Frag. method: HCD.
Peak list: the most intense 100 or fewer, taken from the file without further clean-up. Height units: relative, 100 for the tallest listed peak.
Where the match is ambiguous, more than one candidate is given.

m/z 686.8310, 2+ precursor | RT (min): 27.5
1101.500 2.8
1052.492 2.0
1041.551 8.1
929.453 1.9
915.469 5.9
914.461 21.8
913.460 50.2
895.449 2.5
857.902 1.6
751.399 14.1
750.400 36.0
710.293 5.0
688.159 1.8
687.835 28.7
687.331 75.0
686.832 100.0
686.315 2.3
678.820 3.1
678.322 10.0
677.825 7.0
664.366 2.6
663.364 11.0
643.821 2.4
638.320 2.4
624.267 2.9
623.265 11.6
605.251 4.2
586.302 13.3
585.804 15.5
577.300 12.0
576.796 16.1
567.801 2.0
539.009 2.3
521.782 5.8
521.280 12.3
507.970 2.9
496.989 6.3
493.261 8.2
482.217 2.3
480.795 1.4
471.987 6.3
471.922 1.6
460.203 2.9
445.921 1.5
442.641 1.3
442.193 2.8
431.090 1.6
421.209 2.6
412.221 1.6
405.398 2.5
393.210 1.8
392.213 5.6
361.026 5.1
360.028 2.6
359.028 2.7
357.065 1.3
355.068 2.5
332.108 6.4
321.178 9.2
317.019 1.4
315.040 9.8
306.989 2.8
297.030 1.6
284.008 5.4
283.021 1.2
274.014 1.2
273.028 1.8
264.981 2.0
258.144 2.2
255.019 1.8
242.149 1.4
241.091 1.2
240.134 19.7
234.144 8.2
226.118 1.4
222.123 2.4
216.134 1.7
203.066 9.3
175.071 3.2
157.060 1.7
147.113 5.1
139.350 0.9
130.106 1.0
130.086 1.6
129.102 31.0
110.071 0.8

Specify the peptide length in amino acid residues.
It contains 13 residues.

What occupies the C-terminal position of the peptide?
Lysine, K.

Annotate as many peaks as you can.
- 147.11: y1
- 234.14: y2
- 321.18: y3
- 392.21: y4
- 493.26: y5
- 663.36: y7
- 750.40: y8
- 913.46: y9
- 1041.55: y10
- 521.28: y10^2
- 585.80: y11^2
- 203.07: b2
- 332.11: b3
- 460.20: b4
- 623.27: b5
- 710.29: b6
- 1052.49: b10
- 129.10: y1-18
- 130.09: y1-17
- 216.13: y2-18
- 895.45: y9-18
- 576.80: y11-18^2
- 442.19: b4-18
- 605.25: b5-18
- 482.22: b9-18^2
- 175.07: a2
- 677.83: precursor-18^2
- 678.32: precursor-17^2
- 686.83: precursor^2
- 240.13: EK-18 internal
- 258.14: EK internal
- 421.21: EKY internal
- 130.11: y1-18 M+1
- 521.78: y10^2 M+1
- 577.30: y11-18^2 M+1
- 586.30: y11^2 M+1
- 624.27: b5 M+1
- 664.37: y7 M+1
- 678.82: precursor-17^2 M+1
- 687.33: precursor^2 M+1
- 687.84: precursor^2 M+2
- 751.40: y8 M+1
- 914.46: y9 M+1
- 915.47: y9 M+2

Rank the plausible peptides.
SDEKYSGLTASSK (99%)

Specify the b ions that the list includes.
b2, b3, b4, b5, b6 and b10.

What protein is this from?
Uncharacterized protein KIAA1143 (KIAA1143, Q96AT1), residues 105 to 117.

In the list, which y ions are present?
y1, y2, y3, y4, y5, y7, y8, y9, y10 and y11.

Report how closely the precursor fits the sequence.
The deviation from the calculated m/z of 686.8332 is -3.2 ppm.